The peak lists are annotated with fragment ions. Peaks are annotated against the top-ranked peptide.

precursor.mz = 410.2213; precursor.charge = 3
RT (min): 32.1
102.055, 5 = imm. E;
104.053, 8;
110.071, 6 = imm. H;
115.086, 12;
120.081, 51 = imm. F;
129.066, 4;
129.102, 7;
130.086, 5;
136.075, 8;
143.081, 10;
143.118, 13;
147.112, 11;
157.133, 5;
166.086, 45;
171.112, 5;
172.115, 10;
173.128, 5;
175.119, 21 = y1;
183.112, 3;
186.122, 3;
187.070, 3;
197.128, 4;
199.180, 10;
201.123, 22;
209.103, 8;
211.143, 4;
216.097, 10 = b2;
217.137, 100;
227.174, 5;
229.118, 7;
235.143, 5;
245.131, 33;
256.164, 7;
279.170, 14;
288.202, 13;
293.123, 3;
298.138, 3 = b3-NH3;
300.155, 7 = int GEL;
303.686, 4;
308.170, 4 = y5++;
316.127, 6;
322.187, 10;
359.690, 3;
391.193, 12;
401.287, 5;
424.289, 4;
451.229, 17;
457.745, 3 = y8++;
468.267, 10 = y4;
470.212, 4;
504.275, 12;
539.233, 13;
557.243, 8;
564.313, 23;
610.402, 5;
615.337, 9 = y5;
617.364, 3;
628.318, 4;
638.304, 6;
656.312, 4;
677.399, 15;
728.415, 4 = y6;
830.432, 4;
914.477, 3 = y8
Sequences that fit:
#1 TNVGELFGHVR (99%)
Theoretical neutral mass: 1227.6360 Da
Error: +4.9 ppm
Intensity explained: 20%
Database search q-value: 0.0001
Order taken from the database: T1-N2, G4-E5, G8-V10
Probable second peptide in the scan: AALLEFR (2+), giving b2 143.081, b3 256.164, y2 322.187, y3 451.229, y4 564.313, y5 677.399

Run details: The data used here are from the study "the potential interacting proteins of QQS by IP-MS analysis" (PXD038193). Derived from Arabidopsis thaliana. Sample details: material: anthers; time: flower stage 12-15; genotype: wild type; extract: anti-FLAG immunoprecipitation. The digest was prepared with trypsin. Instrument = LTQ; fragmentation = HCD.